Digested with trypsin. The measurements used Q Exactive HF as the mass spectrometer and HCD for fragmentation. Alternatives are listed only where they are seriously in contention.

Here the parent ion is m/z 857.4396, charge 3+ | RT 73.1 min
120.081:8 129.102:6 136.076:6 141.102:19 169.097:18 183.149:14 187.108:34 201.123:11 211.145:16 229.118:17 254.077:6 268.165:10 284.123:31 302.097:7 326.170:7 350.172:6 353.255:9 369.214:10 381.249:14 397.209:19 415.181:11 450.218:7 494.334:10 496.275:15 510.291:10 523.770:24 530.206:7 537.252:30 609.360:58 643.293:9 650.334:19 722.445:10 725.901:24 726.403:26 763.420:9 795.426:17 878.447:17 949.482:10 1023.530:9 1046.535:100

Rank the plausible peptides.
LDPLGILDADLDSSVPADIISSTDK
Match confidence: almost certain

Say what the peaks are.
- y(1)-H2O, 129.102
- int(PA-CO), 141.102
- int(PA), 169.097
- int(PL-CO), 183.149
- int(SV), 187.108
- a(2), 201.123
- int(PL), 211.145
- b(2), 229.118
- int(PLG), 268.165
- int(PAD), 284.123
- int(DAD), 302.097
- b(3), 326.170
- int(PLGI), 381.249
- int(PADI), 397.209
- int(LDAD), 415.181
- y(4), 450.218
- int(PLGIL), 494.334
- b(5), 496.275
- int(PADII), 510.291
- y(10)^2+, 523.770
- y(5), 537.252
- b(6), 609.360
- y(6), 650.334
- b(7), 722.445
- y(7), 763.420
- y(8), 878.447
- y(9), 949.482
- b(10), 1023.530
- y(10), 1046.535